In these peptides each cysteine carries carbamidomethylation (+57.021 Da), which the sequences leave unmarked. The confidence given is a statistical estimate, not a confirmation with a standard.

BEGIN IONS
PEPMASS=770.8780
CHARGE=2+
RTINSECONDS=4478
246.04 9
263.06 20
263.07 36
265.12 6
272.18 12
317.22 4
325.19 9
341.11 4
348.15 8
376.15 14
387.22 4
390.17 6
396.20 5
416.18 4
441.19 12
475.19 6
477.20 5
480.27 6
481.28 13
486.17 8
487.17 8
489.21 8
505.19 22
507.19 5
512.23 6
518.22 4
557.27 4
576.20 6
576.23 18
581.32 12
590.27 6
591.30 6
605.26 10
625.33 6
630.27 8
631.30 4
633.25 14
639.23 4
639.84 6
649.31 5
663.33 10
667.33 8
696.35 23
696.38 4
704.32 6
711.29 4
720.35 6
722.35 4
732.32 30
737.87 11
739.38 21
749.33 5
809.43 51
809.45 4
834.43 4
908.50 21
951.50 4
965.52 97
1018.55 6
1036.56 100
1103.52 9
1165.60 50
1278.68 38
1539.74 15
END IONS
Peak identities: 317.22 [y3 +LGK], 480.27 [y4 +Y], 696.35 [y6 +DT], 809.43 [y7 +L], 908.50 [y8 +V], 965.52 [y9 +G], 1036.56 [y10 +A], 1165.60 [y11 +E], 1278.68 [y12 +L], 639.84 [y12^2], 263.07 [b2 +DM(ox)], 376.15 [b3 +L], 505.19 [b4 +E], 576.23 [b5 +A], 633.25 [b6 +G], 732.32 [b7 +V], 1018.55 [y10-H2O], 441.19 [b4-CH4SO], 512.23 [b5-CH4SO], 348.15 [a3], 477.20 [a4], 704.32 [a7], 265.12 [internal TY]
Rank 1: DM(ox)LEAGVLDTYLGK [0.99]
Modifications: oxidation on M2; Molecular formula: C67H109N15O24S; Calculated monoisotopic mass: 1539.7491 Da; Explained intensity: 66%; Bond coverage: 9 of 13; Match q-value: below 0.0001; Precursor neutral mass: 1539.741 Da; Residues whose order the peaks leave open: D1-M2, D9-T10, L12-K14

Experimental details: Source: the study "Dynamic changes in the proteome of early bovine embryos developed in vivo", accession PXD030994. Material from Bos taurus was analysed. Recorded for this sample: strain: Holstein (donor dams); material: pooled embryos; setting: developed in vivo; time: blastocyst. The digesting enzyme was trypsin. The mass spectrometer used for acquisition was timsTOF Pro.